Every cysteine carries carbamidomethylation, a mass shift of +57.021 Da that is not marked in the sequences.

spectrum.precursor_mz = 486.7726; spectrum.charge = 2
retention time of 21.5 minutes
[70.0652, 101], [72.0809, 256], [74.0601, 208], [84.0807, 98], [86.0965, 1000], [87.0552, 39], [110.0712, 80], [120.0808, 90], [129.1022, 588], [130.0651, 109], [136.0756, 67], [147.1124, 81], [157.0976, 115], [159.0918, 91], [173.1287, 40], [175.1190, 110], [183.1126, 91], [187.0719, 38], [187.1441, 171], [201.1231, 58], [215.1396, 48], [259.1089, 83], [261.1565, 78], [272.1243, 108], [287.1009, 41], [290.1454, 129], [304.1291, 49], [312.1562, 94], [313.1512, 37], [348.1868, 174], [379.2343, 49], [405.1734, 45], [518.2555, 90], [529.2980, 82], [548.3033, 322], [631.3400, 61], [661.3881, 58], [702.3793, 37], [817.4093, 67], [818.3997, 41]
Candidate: (pyro)-QVTISISNK
Confidence: very strong, 99%
Alternatives: none in contention
Molecular formula: C42H73N11O15
Calculated monoisotopic mass: 971.5288 Da
Error: +1.9 ppm
Explained intensity: 66%
Cleavages seen: 5 of 8
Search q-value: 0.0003
Measured neutral mass: 971.531 Da
Order taken from the database: Q1-T3, S5-I6
Interpreted peaks: 72.0809: immonium V, 74.0601: immonium T, 84.0807: immonium K-NH3, 86.0965: immonium L/I, 87.0552: immonium N, 129.1022: y1-H2O, 147.1124: y1, 173.1287: int. VT-CO, 183.1126: a2, 187.1441: int. TI-CO, 201.1231: int. VT, 215.1396: int. TI, 261.1565: y2, 312.1562: b3, 348.1868: y3, 548.3033: y5, 661.3881: y6
Apparently also in the isolation window: GVDALLDDR (2+), giving 157.0976: b2, 175.1190: y1, 272.1243: b3, 290.1454: y2, 405.1734: y3, 518.2555: y4, 631.3400: y5, 702.3793: y6, 817.4093: y7

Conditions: Recorded for this sample: organism: Helicobacter pylori. Digestion protease: trypsin.